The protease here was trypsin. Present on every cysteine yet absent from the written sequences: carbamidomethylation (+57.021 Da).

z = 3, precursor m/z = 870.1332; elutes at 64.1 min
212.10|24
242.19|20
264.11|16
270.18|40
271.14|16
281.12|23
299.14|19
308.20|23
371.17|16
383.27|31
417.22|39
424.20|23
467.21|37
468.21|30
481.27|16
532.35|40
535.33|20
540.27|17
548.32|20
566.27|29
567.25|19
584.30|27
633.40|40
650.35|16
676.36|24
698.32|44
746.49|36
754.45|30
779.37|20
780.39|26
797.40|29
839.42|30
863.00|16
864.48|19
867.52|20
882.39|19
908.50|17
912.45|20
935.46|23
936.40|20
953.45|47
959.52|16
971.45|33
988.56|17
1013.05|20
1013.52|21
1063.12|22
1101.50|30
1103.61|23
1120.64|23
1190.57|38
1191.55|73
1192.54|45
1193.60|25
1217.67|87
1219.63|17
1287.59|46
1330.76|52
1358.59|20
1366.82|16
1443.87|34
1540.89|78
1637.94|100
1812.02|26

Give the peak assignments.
[(532.35, "y5"), (633.40, "y6 +T"), (746.49, "y7 +L"), (1217.67, "y11"), (1330.76, "y12 +L"), (1443.87, "y13 +L"), (1540.89, "y14 +P"), (1637.94, "y15 +P"), (863.00, "y16 2+ +S"), (1812.02, "y17 +S"), (1013.05, "y19 2+ +NV"), (212.10, "b2 +NP"), (698.32, "b6"), (797.40, "b7 +V"), (971.45, "b9 +SS"), (308.20, "y6-H2O 2+"), (281.12, "b3-H2O"), (566.27, "b5-H2O"), (567.25, "b5-NH3"), (779.37, "b7-H2O"), (953.45, "b9-H2O"), (271.14, "a3"), (864.48, "precursor-NH3 3+")]

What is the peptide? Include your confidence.
NPSWVNVSSPPLLNDELLTSLGKK
ID confidence: 0.99

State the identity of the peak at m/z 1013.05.
m/z 1013.05 is assigned as y19 2+, that is, the last 19 residues (NVSSPPLLNDELLTSLGKK), charge 2+.

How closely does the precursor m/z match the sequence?
The m/z should be 870.1375 in theory, so the error is -5.0 ppm.

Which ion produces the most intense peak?
mz=1637.94; ion=y15; description=the last 15 residues (PPLLNDELLTSLGKK), charge 1+